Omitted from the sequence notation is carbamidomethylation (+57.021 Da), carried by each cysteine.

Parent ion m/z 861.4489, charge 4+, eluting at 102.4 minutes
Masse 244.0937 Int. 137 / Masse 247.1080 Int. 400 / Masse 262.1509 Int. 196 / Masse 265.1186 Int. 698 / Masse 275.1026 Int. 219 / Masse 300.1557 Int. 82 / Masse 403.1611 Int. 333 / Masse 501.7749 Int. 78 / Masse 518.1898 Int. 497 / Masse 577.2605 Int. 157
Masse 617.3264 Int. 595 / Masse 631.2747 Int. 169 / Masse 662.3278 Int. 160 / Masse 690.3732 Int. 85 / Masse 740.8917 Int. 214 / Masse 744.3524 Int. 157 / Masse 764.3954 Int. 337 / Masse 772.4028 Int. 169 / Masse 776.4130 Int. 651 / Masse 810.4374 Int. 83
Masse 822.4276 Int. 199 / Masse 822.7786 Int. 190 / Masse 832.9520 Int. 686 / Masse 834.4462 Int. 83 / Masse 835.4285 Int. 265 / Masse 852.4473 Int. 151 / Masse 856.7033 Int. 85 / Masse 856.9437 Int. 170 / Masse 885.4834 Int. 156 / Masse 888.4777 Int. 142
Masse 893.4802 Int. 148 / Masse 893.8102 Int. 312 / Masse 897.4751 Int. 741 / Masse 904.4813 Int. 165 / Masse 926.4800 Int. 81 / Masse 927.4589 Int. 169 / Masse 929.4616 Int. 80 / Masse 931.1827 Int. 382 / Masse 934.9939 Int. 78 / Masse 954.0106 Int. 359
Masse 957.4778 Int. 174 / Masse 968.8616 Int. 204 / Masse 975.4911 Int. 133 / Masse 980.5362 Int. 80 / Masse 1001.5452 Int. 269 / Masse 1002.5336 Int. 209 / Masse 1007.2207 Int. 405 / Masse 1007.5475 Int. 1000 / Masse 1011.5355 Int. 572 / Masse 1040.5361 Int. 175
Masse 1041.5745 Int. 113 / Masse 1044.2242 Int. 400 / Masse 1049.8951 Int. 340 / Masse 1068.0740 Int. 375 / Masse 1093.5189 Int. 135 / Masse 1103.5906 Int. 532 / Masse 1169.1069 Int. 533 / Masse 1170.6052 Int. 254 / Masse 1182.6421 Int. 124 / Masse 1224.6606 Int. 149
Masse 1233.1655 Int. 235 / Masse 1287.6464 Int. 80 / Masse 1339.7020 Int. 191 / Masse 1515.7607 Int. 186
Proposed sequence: EYQELM[Oxidation]SVKLALDIEIATYRKLLEGEESR (90%)
Modified residues: oxidation on M6
Error: -1.1 ppm
Matched intensity: 38%
From protein: Keratin, type II cytoskeletal 7 (KRT7, P08729)
Neutral mass: 3441.766 Da
Order not fixed by the main ion series: E1-L10, Y19-E24, G25-E27, S28-R29
Matched peaks: 262.1509 (y2) | 265.1186 (a2) | 275.1026 (b2-H2O) | 300.1557 (int. ALD) | 403.1611 (b3-H2O) | 577.2605 (y5) | 690.3732 (y11^2) | 740.8917 (y12^2) | 776.4130 (y13^2) | 832.9520 (y14^2) | 856.9437 (p-H2O^4) | 888.4777 (y15-H2O^2) | 897.4751 (y15^2) | 954.0106 (y16^2) | 1002.5336 (y17-H2O^2) | 1011.5355 (y17^2) | 1068.0740 (y18^2) | 1103.5906 (y19^2)

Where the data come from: In terms of species, the sample is from Homo sapiens. Recorded for this sample: material: lung tissue; clinical group: adjacent non-malignant lung tissue; method: nanoLC-MS/MS, Q Exactive Plus, data-dependent, label-free. For digestion, trypsin was used. Peptide fragmentation: HCD.